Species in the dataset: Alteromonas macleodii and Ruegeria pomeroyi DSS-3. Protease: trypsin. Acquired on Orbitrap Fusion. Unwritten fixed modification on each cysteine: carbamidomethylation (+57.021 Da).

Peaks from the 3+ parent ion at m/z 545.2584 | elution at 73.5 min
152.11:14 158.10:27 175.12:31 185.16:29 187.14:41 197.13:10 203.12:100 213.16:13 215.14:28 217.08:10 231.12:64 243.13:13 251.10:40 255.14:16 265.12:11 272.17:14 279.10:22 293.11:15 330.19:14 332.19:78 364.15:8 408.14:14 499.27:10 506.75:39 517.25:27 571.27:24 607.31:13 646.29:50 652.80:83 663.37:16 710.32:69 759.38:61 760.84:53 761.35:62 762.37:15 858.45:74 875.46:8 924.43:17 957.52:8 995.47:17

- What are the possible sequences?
  LTDYEAYDFANRR (0.99)

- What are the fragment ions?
  175.12 -> y1 | 187.14 -> a2 | 197.13 -> b2-H2O | 215.14 -> b2 | 217.08 -> internal-TD | 251.10 -> internal-DY-CO | 265.12 -> internal-YE-CO | 279.10 -> internal-DY | 293.11 -> internal-YE | 332.19 -> y5 2+ | 364.15 -> internal-YEA | 408.14 -> internal-DYE | 499.27 -> y4-NH3 | 506.75 -> y8 2+ | 571.27 -> y9 2+ | 652.80 -> y10 2+ | 663.37 -> y5 | 710.32 -> y11 2+ | 760.84 -> y12 2+ | 924.43 -> y7-NH3 | 995.47 -> y8-NH3